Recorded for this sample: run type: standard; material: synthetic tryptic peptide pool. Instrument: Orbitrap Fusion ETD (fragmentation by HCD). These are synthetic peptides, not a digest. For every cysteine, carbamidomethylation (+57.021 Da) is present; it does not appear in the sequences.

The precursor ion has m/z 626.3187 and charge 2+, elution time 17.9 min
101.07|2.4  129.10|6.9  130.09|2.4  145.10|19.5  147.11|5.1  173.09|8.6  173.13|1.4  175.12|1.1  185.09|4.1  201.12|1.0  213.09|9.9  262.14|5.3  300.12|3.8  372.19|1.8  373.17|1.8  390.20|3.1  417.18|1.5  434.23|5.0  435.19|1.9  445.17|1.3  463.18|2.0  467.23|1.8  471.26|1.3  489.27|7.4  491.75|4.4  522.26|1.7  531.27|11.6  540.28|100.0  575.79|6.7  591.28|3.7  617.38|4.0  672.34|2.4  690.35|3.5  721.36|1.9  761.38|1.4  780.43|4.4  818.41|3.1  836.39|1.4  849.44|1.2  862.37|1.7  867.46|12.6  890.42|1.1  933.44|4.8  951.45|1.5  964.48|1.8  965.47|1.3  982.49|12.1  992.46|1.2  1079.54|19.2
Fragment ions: 147.11 [y1], 262.14 [y2], 390.20 [y3], 489.27 [y4], 780.43 [y6], 867.46 [y7], 434.23 [y7 2+], 982.49 [y8], 491.75 [y8 2+], 1079.54 [y9], 540.28 [y9 2+], 575.79 [y10 2+], 173.09 [b2], 129.10 [y1-H2O], 130.09 [y1-NH3], 372.19 [y3-H2O], 373.17 [y3-NH3], 471.26 [y4-H2O], 964.48 [y8-H2O], 965.47 [y8-NH3], 531.27 [y9-H2O 2+], 145.10 [a2], 185.09 [internal-PD-CO], 213.09 [internal-PD], 300.12 [internal-PDS], 463.18 [internal-PDSY], 591.28 [internal-PDSYK], 690.35 [internal-PDSYKV], 101.07 [immonium Q]
Assignment: TAPDSYKVQDK
How sure: 99%
Other contenders: n/a
Mods: none; Formula: C54H86N14O20; Calculated monoisotopic mass: 1250.6143 Da; Precursor error: +6.8 ppm; Share of listed intensity explained: 88%; Observed mass: 1250.623 Da; Termini: one end was not made by the enzyme; Stretches of unproven order: Y6-K7